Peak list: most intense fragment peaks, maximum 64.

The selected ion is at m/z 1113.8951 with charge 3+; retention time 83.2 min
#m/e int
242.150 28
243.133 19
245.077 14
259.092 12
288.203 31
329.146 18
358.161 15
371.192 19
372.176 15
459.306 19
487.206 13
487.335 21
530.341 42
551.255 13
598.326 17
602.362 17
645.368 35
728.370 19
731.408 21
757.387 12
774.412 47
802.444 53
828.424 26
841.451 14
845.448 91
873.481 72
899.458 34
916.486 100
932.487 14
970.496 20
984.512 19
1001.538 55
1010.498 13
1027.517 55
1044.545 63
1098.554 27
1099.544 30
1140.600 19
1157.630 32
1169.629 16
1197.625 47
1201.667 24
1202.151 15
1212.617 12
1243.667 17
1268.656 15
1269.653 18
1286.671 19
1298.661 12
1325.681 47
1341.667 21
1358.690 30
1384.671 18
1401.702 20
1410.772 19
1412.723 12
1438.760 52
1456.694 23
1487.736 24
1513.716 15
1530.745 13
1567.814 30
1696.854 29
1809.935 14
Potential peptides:
  GLAEQVESQRVQIEELEDELQAAEDAK[+43.0058]LR | strong
Formula: C139H231N41O54 | Intensity explained: 64% | From protein: Myosin motor domain-containing protein (DPMN_026642, A0A9D4RDQ0) | Protein positions: 1429-1457 | Order not shown by the fragments: G1-A3, Q5-V6, E7-R10, L28-R29
Peak identities: b3 (242.150), internal IE (243.133), internal ED (245.077), internal EE (259.092), y2 (288.203), internal AEQ (329.146), internal LED (358.161), b4 (371.192), internal IEE (372.176), y3 (459.306), internal ELED (487.206), y4 (530.341), b6 (598.326), y5 (645.368), y6-NH3 (757.387), y6 (774.412), y7-NH3 (828.424), y7 (845.448), y8-NH3 (899.458), y8 (916.486), y9 (1044.545), b10 (1098.554), y10-NH3 (1140.600), y10 (1157.630), a11 (1169.629), b11 (1197.625), y11-H2O (1268.656), y11-NH3 (1269.653), y11 (1286.671), b12 (1325.681), y12-NH3 (1384.671), y12 (1401.702), a13 (1410.772), b13 (1438.760), y13-NH3 (1513.716), y13 (1530.745), b14 (1567.814), b15 (1696.854), b16 (1809.935)

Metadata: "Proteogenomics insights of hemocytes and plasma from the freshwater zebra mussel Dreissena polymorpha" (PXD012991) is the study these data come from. The specimen is from Dreissena polymorpha. Digested with trypsin. Which instrument? Q Exactive.